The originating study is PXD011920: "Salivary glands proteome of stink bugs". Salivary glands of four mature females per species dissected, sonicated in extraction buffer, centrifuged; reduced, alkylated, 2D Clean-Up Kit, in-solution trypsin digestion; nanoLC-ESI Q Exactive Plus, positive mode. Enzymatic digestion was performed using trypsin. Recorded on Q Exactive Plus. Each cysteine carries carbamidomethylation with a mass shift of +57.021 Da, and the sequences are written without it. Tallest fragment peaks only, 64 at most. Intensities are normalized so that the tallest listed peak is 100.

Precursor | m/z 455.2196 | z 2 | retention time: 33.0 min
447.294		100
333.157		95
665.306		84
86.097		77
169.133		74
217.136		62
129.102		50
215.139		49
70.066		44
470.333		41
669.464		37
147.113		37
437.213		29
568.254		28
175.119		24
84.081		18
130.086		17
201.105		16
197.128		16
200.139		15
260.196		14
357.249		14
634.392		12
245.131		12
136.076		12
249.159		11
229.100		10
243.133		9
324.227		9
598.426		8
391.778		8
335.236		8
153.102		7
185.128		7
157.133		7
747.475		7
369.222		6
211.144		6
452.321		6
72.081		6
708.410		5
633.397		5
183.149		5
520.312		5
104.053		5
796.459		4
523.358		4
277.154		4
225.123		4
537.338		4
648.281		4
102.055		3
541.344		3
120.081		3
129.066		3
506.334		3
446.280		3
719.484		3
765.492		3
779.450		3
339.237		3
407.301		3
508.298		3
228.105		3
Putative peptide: LMPMFDR, probability 0.80
Precursor neutral mass: 908.425 Da
Annotation:
447.294		100 ?
333.157		95 y5++
665.306		84 y5
86.097		77 L/I immonium
169.133		74 ?
217.136		62 a2
129.102		50 ?
215.139		49 ?
70.066		44 P immonium
470.333		41 ?
669.464		37 ?
147.113		37 ?
437.213		29 y3
568.254		28 y4
175.119		24 y1
84.081		18 ?
130.086		17 ?
201.105		16 ?
197.128		16 ?
200.139		15 ?
260.196		14 ?
357.249		14 ?
634.392		12 ?
245.131		12 b2
136.076		12 ?
249.159		11 ?
229.100		10 ?
243.133		9 ?
324.227		9 ?
598.426		8 ?
391.778		8 ?
335.236		8 ?
153.102		7 ?
185.128		7 ?
157.133		7 ?
747.475		7 ?
369.222		6 ?
211.144		6 ?
452.321		6 ?
72.081		6 ?
708.410		5 ?
633.397		5 ?
183.149		5 ?
520.312		5 ?
104.053		5 M immonium
796.459		4 ?
523.358		4 ?
277.154		4 ?
225.123		4 ?
537.338		4 ?
648.281		4 y5-NH3
102.055		3 ?
541.344		3 ?
120.081		3 F immonium
129.066		3 ?
506.334		3 ?
446.280		3 ?
719.484		3 ?
765.492		3 ?
779.450		3 ?
339.237		3 ?
407.301		3 ?
508.298		3 ?
228.105		3 ?